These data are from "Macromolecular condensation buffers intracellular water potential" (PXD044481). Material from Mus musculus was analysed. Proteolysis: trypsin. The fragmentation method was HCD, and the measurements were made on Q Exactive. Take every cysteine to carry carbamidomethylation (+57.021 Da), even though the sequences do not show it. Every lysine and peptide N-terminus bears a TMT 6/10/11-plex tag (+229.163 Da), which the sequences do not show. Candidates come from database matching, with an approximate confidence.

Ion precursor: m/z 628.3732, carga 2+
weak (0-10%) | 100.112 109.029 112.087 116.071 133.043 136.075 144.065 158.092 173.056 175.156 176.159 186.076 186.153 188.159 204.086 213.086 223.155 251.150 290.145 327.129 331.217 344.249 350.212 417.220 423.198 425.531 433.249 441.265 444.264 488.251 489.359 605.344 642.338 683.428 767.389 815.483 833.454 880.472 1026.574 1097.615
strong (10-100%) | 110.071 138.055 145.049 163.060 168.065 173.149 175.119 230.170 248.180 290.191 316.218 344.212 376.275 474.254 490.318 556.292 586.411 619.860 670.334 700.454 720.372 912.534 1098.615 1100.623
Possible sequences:
1. NPDNPLK, secure
Mods: only the fixed ones | Monoisotopic mass: 1254.7338 Da | Precursor error: -1.5 ppm | Bond coverage: 6 of 6 | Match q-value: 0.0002 | Taxon: Mus musculus
Annotation: cleaved tag 230.17 | a(1)+ 316.22 | int. PDN 327.13 | b(1)+ 344.21 | y(1)+ 376.28 | b(2)+ 441.27 | y(2)+ 489.36 | b(3)+ 556.29 | y(3)+ 586.41 | precursor-NH3++ 619.86 | a(4)+ 642.34 | b(4)+ 670.33 | y(4)-NH3+ 683.43 | y(4)+ 700.45 | b(5)+ 767.39 | y(5)+ 815.48 | b(6)+ 880.47 | y(6)+ 912.53